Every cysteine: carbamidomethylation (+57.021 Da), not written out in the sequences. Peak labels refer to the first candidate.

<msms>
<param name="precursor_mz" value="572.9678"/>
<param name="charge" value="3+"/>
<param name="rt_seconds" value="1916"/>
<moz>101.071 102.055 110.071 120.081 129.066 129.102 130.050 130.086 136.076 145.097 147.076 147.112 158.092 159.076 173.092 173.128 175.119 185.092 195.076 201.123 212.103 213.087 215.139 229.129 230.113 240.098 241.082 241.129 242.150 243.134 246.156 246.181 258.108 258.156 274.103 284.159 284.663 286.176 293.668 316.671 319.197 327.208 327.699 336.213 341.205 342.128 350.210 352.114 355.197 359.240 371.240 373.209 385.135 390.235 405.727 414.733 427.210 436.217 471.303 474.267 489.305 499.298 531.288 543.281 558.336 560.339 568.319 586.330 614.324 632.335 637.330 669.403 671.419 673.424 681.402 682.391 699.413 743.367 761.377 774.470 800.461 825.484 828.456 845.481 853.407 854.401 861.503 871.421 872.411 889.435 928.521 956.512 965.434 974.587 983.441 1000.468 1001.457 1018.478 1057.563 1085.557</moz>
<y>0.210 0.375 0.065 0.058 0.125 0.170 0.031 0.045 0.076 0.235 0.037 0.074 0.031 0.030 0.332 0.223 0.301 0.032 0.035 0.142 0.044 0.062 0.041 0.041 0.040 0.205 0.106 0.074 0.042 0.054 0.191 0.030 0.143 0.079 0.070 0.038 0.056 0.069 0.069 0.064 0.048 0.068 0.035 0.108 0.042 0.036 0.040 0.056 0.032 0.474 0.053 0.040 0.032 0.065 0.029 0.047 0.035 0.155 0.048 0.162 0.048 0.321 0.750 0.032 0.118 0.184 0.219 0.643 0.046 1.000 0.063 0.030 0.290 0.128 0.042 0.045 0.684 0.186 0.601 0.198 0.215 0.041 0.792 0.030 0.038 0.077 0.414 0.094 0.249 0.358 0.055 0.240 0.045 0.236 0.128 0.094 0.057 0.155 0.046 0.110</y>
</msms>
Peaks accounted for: 101.071 imm(Q), 102.055 imm(E), 158.092 y1-NH3, 159.076 TG internal, 173.128 SL-CO internal, 175.119 y1, 201.123 SL internal, 215.139 LE-CO internal, 229.129 y2-NH3, 230.113 EQ-CO internal, 240.098 EQ-H2O internal, 241.129 b2-NH3, 242.150 LQ internal, 243.134 LE internal, 246.156 y2, 258.108 EQ internal, 258.156 b2, 274.103 TGD internal, 284.663 b5-H2O 2+, 293.668 b5 2+, 316.671 y6 2+, 341.205 b6-H2O 2+, 350.210 b6 2+, 359.240 y3, 371.240 b3, 405.727 b7-H2O 2+, 414.733 b7 2+, 436.217 y8-H2O 2+, 471.303 a4, 474.267 y4, 499.298 b4, 531.288 y5, 543.281 b9 2+, 558.336 a5, 568.319 b5-H2O, 586.330 b5, 614.324 y6-H2O, 632.335 y6, 671.419 a6, 681.402 b6-H2O, 682.391 b6-NH3, 699.413 b6, 743.367 y7-H2O, 761.377 y7, 800.461 a7, 828.456 b7, 871.421 y8-H2O, 872.411 y8-NH3, 889.435 y8, 928.521 a8, 956.512 b8, 1000.468 y9-H2O, 1001.457 y9-NH3, 1018.478 y9, 1057.563 a9, 1085.557 b9
Candidate: TRLQSLEQETGDIAR
Certainty: almost certain, 99%
PTMs: none; Molecular formula: C70H121N23O27; Calculated monoisotopic mass: 1715.8802 Da; Mass error: +0.8 ppm; Explained intensity: 74%; Backbone bonds with an ion: 13 of 14; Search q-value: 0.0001; From protein: Obscurin (OBSCN, Q5VST9); Residues: 4072-4086; Species: Homo sapiens; Observed mass: 1715.882 Da

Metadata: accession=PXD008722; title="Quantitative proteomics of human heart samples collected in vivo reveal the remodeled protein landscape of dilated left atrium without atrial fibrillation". Derived from Homo sapiens. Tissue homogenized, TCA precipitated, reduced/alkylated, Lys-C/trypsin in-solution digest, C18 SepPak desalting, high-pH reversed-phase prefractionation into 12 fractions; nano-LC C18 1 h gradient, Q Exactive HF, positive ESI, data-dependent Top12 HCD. Sample details: material: right atrium biopsy; clinical group: mitral valve regurgitation; fraction: 8. The proteins had been digested by trypsin. Acquired with HCD fragmentation.